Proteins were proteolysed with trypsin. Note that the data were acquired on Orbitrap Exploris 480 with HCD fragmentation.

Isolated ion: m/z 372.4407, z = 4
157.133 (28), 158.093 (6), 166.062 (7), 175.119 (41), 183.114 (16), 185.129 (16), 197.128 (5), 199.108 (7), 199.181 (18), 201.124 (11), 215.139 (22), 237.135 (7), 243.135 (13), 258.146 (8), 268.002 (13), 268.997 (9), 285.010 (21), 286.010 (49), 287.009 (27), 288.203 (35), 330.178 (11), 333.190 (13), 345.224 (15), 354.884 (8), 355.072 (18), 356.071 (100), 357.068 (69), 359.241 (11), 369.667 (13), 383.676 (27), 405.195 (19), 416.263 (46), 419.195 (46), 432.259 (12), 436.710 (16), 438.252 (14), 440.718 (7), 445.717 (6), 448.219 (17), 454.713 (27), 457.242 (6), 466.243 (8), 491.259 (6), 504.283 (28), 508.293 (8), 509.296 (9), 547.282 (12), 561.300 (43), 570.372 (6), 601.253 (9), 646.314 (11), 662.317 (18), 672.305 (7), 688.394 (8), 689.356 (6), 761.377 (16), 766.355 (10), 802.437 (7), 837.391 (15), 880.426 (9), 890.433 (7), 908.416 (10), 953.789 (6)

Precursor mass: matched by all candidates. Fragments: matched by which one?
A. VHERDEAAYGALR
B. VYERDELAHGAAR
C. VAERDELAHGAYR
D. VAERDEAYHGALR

Option: A; peptide: VHERDEAAYGALR. Match counts for b and y ions: 12 for A, 1 for B, 2 for C and 4 for D.

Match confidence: 0.99
Labelled peaks:
416.263  y(4)
419.195  b(7)²⁺
561.300  y(10)²⁺
175.119  y(1)
288.203  y(2)
454.713  b(8)²⁺
383.676  b(6)²⁺
837.391  b(7)
359.241  y(3)
908.416  b(8)
766.355  b(6)
880.426  a(8)
237.135  b(2)
158.093  y(1)-NH3
445.717  b(8)-H2O²⁺